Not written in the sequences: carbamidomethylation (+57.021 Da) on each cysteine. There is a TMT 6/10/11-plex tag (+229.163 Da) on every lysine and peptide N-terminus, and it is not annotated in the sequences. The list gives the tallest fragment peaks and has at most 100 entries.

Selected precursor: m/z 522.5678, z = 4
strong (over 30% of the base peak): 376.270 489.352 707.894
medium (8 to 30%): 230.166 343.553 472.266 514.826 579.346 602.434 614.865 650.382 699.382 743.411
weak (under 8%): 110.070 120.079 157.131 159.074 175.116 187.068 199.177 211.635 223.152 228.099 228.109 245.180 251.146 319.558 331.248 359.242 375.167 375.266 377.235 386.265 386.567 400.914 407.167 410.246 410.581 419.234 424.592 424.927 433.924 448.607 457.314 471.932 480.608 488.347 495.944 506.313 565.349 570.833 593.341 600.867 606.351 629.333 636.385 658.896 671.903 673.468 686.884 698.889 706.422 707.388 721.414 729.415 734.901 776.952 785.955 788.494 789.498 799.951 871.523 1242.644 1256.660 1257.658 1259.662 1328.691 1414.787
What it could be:
- RKAVDEAADALLK (99%)
Share of listed intensity explained: 80%
Bonds covered: 10 of 12
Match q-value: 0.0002
Species: Mus musculus
Fragment ions: y1 (376.270), y2 (489.352), y2^2+ (245.180), y3 (602.434), y4 (673.468), y5 (788.494), b1 (386.265), b4^2+ (457.314), b5^2+ (514.826), b5^3+ (343.553), b6^2+ (579.346), b6^3+ (386.567), b7^2+ (614.865), b7^3+ (410.246), b8^2+ (650.382), b8^3+ (433.924), b9 (1414.787), b9^2+ (707.894), b9^3+ (472.266), b10^2+ (743.411), b10^3+ (495.944), b11^2+ (799.951), y1-17 (359.242), b5-17^2+ (506.313), b6-17^2+ (570.833), b7-17^2+ (606.351), b9-18^2+ (698.889), b9-17^2+ (699.382), b10-17^2+ (734.901), internal AD-28 (159.074), internal AD (187.068), cleaved tag (230.166), b7^3+ isotope (410.581)

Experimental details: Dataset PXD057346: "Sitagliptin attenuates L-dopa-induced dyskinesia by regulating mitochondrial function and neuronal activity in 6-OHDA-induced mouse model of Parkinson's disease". Sample organism: Mus musculus. Striatal proteins digested on S-Trap with trypsin/LysC, TMT 11-plex labelled, pooled, high-pH reversed-phase fractionated into 24 fractions; nanoLC on C18 with Orbitrap Exploris 240 plus FAIMS Pro (CV -45/-60), HCD MS/MS. Proteolysis was carried out with trypsin. MS/MS on Orbitrap Exploris 240, fragmentation by HCD.